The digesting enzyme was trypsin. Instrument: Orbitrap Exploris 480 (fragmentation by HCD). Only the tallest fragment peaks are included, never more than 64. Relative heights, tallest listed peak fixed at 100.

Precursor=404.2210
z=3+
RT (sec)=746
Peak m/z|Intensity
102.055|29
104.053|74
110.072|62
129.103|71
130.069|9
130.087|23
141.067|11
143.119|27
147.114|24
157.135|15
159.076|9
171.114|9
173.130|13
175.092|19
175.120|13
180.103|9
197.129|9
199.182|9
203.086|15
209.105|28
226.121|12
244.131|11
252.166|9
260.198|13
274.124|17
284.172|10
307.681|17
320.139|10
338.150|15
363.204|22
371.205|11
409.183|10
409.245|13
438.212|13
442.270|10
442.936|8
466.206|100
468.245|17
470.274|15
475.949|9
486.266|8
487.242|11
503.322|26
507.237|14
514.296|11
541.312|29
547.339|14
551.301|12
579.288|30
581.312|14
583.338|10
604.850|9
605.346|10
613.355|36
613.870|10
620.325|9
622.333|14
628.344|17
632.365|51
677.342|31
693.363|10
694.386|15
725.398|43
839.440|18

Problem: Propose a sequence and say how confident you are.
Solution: {"HAEAGLEDKLK": "high"}

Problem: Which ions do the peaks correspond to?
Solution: 147.114 y1 | 260.198 y2 | 503.322 y4 | 252.166 y4++ | 632.365 y5 | 209.105 b2 | 338.150 b3 | 409.183 b4 | 466.206 b5 | 579.288 b6 | 129.103 y1-H2O | 130.087 y1-NH3 | 307.681 y5-H2O++ | 320.139 b3-H2O | 438.212 a5 | 551.301 a6 | 102.055 E immonium | 110.072 H immonium

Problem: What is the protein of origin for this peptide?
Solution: Cobyrinic acid a,c-diamide synthase (C3Y92_04990, A0A4P6HHN0, Solidesulfovibrio carbinolicus), residues 289 to 299.